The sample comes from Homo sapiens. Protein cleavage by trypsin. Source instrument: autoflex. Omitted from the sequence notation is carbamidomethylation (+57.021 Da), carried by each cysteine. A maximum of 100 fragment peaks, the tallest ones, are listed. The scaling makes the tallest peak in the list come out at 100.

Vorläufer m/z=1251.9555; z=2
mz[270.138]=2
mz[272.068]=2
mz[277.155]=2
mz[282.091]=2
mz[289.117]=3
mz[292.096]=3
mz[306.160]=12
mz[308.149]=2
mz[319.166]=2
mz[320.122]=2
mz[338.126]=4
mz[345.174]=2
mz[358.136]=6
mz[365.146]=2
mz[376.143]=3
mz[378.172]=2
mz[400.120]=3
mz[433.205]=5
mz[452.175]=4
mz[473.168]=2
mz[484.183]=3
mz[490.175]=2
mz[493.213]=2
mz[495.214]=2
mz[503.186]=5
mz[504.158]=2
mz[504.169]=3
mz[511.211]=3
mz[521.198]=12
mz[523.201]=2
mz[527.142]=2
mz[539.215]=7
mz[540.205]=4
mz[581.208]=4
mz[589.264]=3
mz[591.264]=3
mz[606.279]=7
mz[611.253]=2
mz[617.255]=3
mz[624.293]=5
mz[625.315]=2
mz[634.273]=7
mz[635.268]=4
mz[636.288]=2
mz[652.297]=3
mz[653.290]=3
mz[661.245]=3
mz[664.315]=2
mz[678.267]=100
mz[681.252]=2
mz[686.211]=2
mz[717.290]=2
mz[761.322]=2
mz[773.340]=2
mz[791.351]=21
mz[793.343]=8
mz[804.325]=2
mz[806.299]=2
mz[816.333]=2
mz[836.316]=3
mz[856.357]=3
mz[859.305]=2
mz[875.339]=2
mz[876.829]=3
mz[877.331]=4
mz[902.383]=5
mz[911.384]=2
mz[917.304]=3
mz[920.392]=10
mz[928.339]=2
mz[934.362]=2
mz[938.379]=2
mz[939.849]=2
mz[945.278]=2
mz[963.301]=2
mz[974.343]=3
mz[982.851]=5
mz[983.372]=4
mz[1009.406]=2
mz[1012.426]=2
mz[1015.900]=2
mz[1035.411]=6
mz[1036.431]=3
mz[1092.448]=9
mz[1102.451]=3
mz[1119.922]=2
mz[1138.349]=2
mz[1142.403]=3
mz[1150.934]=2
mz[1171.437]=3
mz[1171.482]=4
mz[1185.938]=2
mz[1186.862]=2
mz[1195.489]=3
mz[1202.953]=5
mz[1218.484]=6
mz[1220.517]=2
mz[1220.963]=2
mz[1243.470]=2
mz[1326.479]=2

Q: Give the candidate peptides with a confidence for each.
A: {"SNSSYLGSDEM[Oxidation]GS[Phospho]GDELPCDMR": "fairly high, 95%"}

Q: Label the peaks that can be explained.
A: 277.155 = int. YL, 289.117 = b3, 306.160 = y2, 358.136 = b4-H2O, 376.143 = b4, 452.175 = int. NSSY, 504.158 = int. PCDM, 511.211 = a5, 521.198 = b5-H2O, 539.215 = b5, 581.208 = y4, 624.293 = a6, 634.273 = b6-H2O, 635.268 = b6-NH3, 652.297 = b6, 661.245 = y5-NH3, 678.267 = y5, 773.340 = y6-H2O, 791.351 = y6, 877.331 = y16-H3PO4++, 902.383 = y7-H2O, 911.384 = b9, 917.304 = y16-H2O++, 920.392 = y7, 974.343 = y17-NH3++, 982.851 = y17++, 1035.411 = y8, 1092.448 = y9, 1102.451 = y20-H3PO4++, 1142.403 = y20-H2O++, 1202.953 = prec-H3PO4++, 1218.484 = y11-H3PO4, 1243.470 = prec-NH3++